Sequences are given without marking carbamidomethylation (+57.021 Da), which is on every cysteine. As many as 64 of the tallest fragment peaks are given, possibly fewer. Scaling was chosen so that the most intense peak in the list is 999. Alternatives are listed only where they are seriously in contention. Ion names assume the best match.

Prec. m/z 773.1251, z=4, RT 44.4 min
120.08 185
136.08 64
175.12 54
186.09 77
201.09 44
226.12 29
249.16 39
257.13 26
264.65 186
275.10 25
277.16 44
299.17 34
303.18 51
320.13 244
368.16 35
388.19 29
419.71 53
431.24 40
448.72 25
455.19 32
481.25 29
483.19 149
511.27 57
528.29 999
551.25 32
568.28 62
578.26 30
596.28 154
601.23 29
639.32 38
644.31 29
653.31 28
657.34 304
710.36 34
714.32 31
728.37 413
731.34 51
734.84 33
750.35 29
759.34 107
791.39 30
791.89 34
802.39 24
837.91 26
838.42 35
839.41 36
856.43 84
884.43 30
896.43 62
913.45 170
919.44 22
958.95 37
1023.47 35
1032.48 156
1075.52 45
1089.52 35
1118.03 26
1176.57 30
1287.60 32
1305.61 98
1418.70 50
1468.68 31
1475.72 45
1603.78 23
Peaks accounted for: 175.12 y1 +R | 303.18 y2 +Q | 431.24 y3 +Q | 528.29 y4 +P | 264.65 y4++ | 657.34 y5 +E | 728.37 y6 +A | 856.43 y7 +Q | 913.45 y8 +G | 320.13 b3 +DGF | 483.19 b4 +Y | 596.28 b5 +L | 759.34 b6 +Y | 1032.48 b18++ | 511.27 y4-NH3 | 639.32 y5-H2O | 710.36 y6-H2O | 838.42 y7-H2O | 839.41 y7-NH3 | 419.71 y7-H2O++ | 896.43 y8-NH3 | 448.72 y8-NH3++ | 578.26 b5-H2O | 958.95 b17-H2O++ | 1023.47 b18-H2O++ | 455.19 a4 | 568.28 a5 | 731.34 a6 | 186.09 int GQ | 201.09 int AE | 226.12 int PQ | 249.16 int YL-CO | 257.13 int QQ | 277.16 int YL | 299.17 int LGQ | 368.16 int GFY | 481.25 int GFYL | 120.08 imm(F) | 136.08 imm(Y)
Proposed sequence: DGFYLYPDGKTHNPDLTELGQAEPQQR (firm, 99%)
Modifications: none; Elemental formula: C136H201N37O46; Monoisotopic mass: 3088.4526 Da; Intensity explained: 84%; Bond coverage: 13 of 26; Protein match: E3 ubiquitin-protein ligase CBL-C (CBLC, Q9ULV8); Position in protein: 304-330; Species: Homo sapiens; Measured neutral mass: 3088.471 Da; Order taken from the database: D1-F3, P7-E18

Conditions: Source organism: Homo sapiens. enzyme=trypsin. Fragmentation: HCD.